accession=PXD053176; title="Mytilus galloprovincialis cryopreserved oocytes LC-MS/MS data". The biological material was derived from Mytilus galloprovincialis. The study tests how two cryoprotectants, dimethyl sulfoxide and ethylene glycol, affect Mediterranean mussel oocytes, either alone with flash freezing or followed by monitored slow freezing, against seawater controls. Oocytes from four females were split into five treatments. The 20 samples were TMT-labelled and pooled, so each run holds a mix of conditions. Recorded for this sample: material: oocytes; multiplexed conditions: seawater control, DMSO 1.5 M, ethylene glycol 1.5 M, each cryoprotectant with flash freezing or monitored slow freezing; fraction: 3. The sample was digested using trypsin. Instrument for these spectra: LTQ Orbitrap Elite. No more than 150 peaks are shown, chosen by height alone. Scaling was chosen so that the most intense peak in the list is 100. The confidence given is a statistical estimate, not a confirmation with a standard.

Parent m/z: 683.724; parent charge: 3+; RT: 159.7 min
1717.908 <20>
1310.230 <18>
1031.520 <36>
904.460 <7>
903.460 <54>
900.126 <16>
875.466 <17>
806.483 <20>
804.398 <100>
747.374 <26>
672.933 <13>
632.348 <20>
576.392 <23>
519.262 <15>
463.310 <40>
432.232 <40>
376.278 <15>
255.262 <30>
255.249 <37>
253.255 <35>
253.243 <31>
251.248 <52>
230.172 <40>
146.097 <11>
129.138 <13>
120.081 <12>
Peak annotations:
  376.28 y1 +K[TMT6plex]
  463.31 y2 +S
  576.39 y3 +L
  806.48 y5 +TE
  432.23 b2 +[TMT6plex]-SN[Deamidated]
  519.26 b3 +S
  632.35 b4 +L
  747.37 b5 +D
  804.40 b6 +G
  903.46 b7 +V
  1031.52 b8 +Q
  875.47 a7
  230.17 whole tag
  129.14 reporter ion
  904.46 b7 isotope
Leading candidate: [TMT6plex]-SN[Deamidated]SLDGVQIVTELSK[TMT6plex] - near certain, 98%
Elemental formula: C83[13C]8H155N19[15N]2O31
Source protein: Vitellogenin (MGAL_10B083961, A0A8B6F3S5)
Protein positions: 1634-1648
Observed mass: 2048.150 Da